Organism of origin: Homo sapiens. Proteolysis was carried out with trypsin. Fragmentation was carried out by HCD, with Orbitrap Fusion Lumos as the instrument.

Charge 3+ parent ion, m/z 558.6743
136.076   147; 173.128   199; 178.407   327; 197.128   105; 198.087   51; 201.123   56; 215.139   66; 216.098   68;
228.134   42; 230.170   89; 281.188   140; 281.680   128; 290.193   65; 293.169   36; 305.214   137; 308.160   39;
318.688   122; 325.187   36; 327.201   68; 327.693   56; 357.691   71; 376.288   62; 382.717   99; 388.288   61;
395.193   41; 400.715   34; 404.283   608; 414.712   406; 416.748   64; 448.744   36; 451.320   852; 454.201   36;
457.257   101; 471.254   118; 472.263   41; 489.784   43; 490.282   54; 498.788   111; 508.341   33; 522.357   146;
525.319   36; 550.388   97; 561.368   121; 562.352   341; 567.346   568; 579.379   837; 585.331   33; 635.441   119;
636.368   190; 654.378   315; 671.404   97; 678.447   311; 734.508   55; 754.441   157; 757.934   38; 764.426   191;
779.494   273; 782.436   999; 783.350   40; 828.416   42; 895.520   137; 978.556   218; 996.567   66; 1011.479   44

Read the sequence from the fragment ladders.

Precursor at m/z 558.6743 and 3+, hence neutral mass 1673.001 Da.

Take water plus a proton (19.018) as the start and read the y series from the C-terminus:
y1 451.320: +432.302 = K(+304.21)
y2 579.379: +128.059 = Q
y3 678.447: +99.068 = V
y4 779.494: +101.047 = T
From the last y ion up to MH+: 894.51 = an open gap

From a start of one proton (1.007), the b ions read from the N-terminal end:
b1 404.283: +403.276 = V with the terminal +304.21
b2 567.346: +163.063 = Y
b3 654.378: +87.032 = S
b4 782.436: +128.058 = Q
b5 895.520: +113.084 = L/I
b6 996.567: +101.047 = T
Interval from the last b ion to the full peptide (MH+ less H2O): 659.43 = an open gap

The peptide comes out as [TMTpro]-VYSQITVQK[TMTpro], calculated mass 1673.001 Da. Telling L from I takes more than these masses.

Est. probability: 0.99
Labelled peaks:
782.436  b4
451.320  y1
579.379  y2
404.283  b1
567.346  b2
562.352  y2-NH3
654.378  b3
678.447  y3
779.494  y4
978.556  b6-H2O
173.128  int TV-CO
764.426  b4-H2O
636.368  b3-H2O
754.441  a4
136.076  Y immonium
305.214  intact tag
895.520  b5
281.680  y2-NH3(2+)
561.368  y2-H2O
197.128  int IT-H2O
216.098  int SQ
996.567  b6
215.139  int IT
290.193  y2(2+)
376.288  a1
201.123  int TV
198.087  int SQ-H2O
228.134  int VQ